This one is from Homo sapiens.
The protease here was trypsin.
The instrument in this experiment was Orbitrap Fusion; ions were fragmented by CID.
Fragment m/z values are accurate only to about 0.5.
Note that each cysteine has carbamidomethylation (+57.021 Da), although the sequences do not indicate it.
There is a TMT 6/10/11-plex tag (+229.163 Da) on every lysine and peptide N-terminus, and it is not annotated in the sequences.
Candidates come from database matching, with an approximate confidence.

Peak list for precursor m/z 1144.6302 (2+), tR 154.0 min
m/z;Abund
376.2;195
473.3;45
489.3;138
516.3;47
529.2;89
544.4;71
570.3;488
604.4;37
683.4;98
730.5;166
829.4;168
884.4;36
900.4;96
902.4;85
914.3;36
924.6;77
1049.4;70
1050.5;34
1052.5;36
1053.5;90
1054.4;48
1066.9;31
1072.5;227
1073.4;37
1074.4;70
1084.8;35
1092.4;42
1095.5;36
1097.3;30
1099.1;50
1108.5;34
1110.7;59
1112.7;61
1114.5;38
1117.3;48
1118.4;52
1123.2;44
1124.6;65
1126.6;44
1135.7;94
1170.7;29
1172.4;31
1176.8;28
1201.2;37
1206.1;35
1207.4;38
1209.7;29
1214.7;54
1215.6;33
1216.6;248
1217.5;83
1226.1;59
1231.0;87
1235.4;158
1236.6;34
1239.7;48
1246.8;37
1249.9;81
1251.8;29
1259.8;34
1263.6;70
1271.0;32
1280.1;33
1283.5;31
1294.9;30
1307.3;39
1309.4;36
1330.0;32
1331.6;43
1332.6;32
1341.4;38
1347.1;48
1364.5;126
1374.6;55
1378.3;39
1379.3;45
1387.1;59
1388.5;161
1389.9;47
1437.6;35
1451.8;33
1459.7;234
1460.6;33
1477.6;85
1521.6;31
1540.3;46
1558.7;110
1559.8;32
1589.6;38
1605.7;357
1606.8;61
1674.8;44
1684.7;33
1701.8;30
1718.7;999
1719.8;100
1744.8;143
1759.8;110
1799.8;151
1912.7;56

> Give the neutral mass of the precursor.
Taking the proton mass 1.00728 off the m/z and then multiplying by 2 gives 2287.246 Da.

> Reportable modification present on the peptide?
Negative.

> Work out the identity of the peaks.
y1 at 376.2; y2 at 473.3; y3 at 570.3; y4 at 683.4; y6 at 924.6; y7 at 1053.5; y9 at 1239.7; y13 at 1759.8; b3 at 529.2; b6 at 902.4; b7 at 1049.4; b9 at 1235.4; b10 at 1364.5; b11 at 1477.6; b12 at 1605.7; b13 at 1718.7; b15 at 1912.7; b6-H2O at 884.4; b8-H2O at 1118.4; b11-H2O at 1459.7; b13-NH3 at 1701.8; a8 at 1108.5; precursor-H2O++ at 1135.7; b7 isotope at 1050.5; y7 isotope at 1054.4; b12 isotope at 1606.8; b13 isotope at 1719.8

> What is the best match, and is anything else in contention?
{"PSDNCVFSVELQLPPK": "90%"}